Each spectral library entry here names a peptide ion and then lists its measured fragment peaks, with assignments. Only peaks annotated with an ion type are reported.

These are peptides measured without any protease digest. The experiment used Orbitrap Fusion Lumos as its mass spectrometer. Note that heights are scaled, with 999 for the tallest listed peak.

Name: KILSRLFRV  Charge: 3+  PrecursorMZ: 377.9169
199.1801	66	internal IL-CO
227.1746	21	internal IL
257.1591	15	y2-NH3
421.2538	24	y3
437.2718	15	y7-NH3++
470.3070	15	internal ILSR
534.3372	39	y4
760.4438	171	y6-NH3
777.4703	47	y6
873.5261	92	y7-NH3
890.5535	513	y7
985.6269	34	y8-H2O
1003.6374	999	y8
How sure: almost certain

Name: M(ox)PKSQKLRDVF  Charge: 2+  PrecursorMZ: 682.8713
649.3647	12	y5
777.4598	14	y6
905.5138	20	y7
992.5485	128	y8
1036.5854	12	b9-CH4SO
1100.5851	42	b9
1120.6407	144	y9
1135.6560	39	b10-CH4SO
1171.6573	24	a10
1199.6533	59	b10
1217.6956	64	y10
1364.7310	999	precursor
How sure: almost certain

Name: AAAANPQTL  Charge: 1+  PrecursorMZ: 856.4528
101.0706	32	Imm-Q
115.0863	108	a2
132.1015	33	y1
143.0810	87	b2
186.0867	53	internal AN
198.1229	125	internal PQ-CO
212.1024	66	internal NP
214.1180	190	b3
215.1380	32	y2-H2O
226.1178	958	internal PQ
230.1125	37	internal QT
233.1483	37	y2
257.1233	137	internal AAN
257.1597	42	a4
283.1391	160	internal ANP
285.1542	109	b4
309.1543	124	internal PQT-H2O
327.1648	507	internal PQT
328.1609	43	internal AAAN
340.1600	90	internal NPQ
343.1960	105	y3-H2O
354.1757	206	internal AANP
361.2066	69	y3
371.2005	36	a5
382.1707	188	b5-NH3
399.1971	127	b5
440.2485	388	y4-H2O
441.2335	236	y4-NH3
458.2591	999	y4
479.2211	60	b6-NH3
496.2495	63	b6
554.2897	46	y5-H2O
572.3022	79	y5
607.2813	73	b7-NH3
624.3080	57	b7
708.3293	31	b8-NH3
725.3536	32	b8
How sure: almost certain